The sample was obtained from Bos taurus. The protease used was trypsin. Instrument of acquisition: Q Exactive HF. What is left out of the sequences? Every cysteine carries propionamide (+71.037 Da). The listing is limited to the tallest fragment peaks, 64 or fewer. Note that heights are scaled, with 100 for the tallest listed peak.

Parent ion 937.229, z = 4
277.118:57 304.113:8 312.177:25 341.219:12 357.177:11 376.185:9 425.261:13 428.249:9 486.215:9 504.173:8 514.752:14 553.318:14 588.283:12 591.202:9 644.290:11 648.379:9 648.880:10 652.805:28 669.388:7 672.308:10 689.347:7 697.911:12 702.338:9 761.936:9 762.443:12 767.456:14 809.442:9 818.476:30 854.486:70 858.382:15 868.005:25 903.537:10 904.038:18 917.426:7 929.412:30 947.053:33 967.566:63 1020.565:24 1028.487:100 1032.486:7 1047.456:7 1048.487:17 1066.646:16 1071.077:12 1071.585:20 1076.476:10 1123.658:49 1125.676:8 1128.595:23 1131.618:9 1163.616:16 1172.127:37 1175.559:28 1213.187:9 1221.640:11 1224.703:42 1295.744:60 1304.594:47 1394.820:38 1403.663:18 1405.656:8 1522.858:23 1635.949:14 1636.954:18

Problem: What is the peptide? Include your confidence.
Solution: DLQEDKEAVFEVSDTM[Oxidation]SAVLQVATGVISTLQIHR (99%)

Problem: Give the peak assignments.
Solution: 312.18: y2 +HR, 425.26: y3 +I, 553.32: y4 +Q, 767.46: y6 +TL, 854.49: y7 +S, 967.57: y8 +I, 1066.65: y9 +V, 1123.66: y10 +G, 1224.70: y11 +T, 1295.74: y12 +A, 648.38: y12++, 1394.82: y13 +V, 697.91: y13++, 1522.86: y14 +Q, 761.94: y14++, 1635.95: y15 +L, 818.48: y15++, 868.01: y16++ +V, 903.54: y17++ +A, 947.05: y18++ +S, 1020.57: y19++ +M[Oxidation], 1071.08: y20++ +T, 1128.60: y21++ +D, 1172.13: y22++ +S, 1221.64: y23++ +V, 357.18: b3 +DLQ, 486.22: b4 +E, 858.38: b7 +DKE, 929.41: b8 +A, 1028.49: b9 +V, 514.75: b9++, 1175.56: b10 +F, 588.28: b10++, 1304.59: b11 +E, 652.81: b11++, 1403.66: b12 +V, 702.34: b12++, 1163.62: y22-NH3++, 644.29: b11-NH3++, 1047.46: b19-NH3++, 277.12: int FE, 304.11: int SDT, 341.22: int VLQ, 376.19: int VFE, 428.25: int KEAV, 648.88: y12++ isotope, 762.44: y14++ isotope, 904.04: y17++ isotope, 1071.59: y20++ isotope, 1636.95: y15 isotope